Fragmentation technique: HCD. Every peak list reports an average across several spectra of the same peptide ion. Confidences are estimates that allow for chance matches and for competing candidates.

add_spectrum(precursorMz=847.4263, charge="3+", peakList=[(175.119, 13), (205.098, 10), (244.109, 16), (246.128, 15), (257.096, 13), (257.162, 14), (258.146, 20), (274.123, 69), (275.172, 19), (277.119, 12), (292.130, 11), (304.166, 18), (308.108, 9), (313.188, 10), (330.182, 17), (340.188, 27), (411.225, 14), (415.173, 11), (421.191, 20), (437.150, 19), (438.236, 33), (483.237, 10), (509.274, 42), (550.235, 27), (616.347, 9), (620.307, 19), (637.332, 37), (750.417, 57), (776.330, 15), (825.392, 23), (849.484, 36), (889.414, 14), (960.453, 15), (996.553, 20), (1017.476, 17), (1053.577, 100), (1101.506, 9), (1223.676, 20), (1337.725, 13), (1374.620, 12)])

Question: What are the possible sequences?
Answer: {"LC[+57.0215]FEPELAGWNGIGFVIQAYQK": "99%"}

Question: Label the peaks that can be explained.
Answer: internal GF = 205.10, internal GW = 244.11, a2+ = 246.13, y2-H2O+ = 257.16, y2-NH3+ = 258.15, b2+ = 274.12, y2+ = 275.17, internal FE = 277.12, internal YQ = 292.13, internal GFV = 304.17, internal C[+57.0215]F = 308.11, internal IQA = 313.19, internal PEL = 340.19, internal PELA = 411.23, internal GWNG = 415.17, b3+ = 421.19, internal C[+57.0215]FE = 437.15, y3+ = 438.24, y4+ = 509.27, b4+ = 550.24, y5-NH3+ = 620.31, y5+ = 637.33, y6+ = 750.42, b6+ = 776.33, y7+ = 849.48, b7+ = 889.41, b8+ = 960.45, y8+ = 996.55, b9+ = 1017.48, y9+ = 1053.58, y11+ = 1223.68, y12+ = 1337.73, b12+ = 1374.62

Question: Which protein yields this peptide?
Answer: Bifunctional protein PutA (putA, P09546), residues 387 to 408.

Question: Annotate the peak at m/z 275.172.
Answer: m/z: 275.172 | Ion: y2+ | Description: the last 2 residues (QK), charge 1+

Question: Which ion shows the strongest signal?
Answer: Ion y9+ is the peak at m/z 1053.577: the last 9 residues (GFVIQAYQK), charge 1+.